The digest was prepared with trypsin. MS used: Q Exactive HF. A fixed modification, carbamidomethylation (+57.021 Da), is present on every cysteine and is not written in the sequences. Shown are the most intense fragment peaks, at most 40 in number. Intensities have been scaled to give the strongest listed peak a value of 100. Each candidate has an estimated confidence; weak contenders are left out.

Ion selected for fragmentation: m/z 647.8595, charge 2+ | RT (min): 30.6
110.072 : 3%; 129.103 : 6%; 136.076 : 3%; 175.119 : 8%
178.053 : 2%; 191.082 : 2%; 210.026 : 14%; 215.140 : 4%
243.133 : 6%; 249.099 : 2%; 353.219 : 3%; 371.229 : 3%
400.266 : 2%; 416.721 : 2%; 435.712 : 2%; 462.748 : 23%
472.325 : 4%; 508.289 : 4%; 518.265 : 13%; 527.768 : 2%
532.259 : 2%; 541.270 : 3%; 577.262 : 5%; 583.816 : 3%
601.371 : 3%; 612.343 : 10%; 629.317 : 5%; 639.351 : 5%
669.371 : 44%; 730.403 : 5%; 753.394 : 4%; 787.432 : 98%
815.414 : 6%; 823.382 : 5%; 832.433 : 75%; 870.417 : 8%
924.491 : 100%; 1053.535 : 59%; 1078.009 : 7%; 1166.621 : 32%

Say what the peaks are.
175.12 = y1 | 472.33 = y4 | 601.37 = y5 | 730.40 = y6 | 787.43 = y7 | 924.49 = y8 | 462.75 = y8++ | 1053.54 = y9 | 1166.62 = y10 | 583.82 = y10++ | 371.23 = b3 | 508.29 = b4 | 518.27 = y9-H2O++ | 353.22 = b3-H2O | 639.35 = p-NH3++ | 215.14 = int(LE-CO) | 243.13 = int(LE) | 110.07 = immonium H

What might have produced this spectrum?
KLEHGEELLAR
Confidence: secure

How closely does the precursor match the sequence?
Calculated m/z 647.8593 implies an error of +0.3 ppm.

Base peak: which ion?
For m/z 924.491, the assignment is y8: the last 8 residues (HGEELLAR), charge 1+.